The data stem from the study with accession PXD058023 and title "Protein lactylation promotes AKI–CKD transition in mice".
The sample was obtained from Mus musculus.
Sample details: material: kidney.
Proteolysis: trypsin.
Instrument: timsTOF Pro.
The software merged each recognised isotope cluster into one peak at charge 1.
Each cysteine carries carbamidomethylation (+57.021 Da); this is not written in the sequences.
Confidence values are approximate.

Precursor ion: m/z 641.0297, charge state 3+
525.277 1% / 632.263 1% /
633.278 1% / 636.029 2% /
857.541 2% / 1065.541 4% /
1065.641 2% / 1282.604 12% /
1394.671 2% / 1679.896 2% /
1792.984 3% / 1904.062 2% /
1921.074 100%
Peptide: KLDEAVAEAHLGK(+86.04)LNVK (very low); or KLDEAVAEAHLGKLNVK(+86.04) (very low)
Peaks accounted for (best match): 1921.074 precursor, 1792.984 y16, 857.541 y7, 1679.896 y15, 1065.641 y9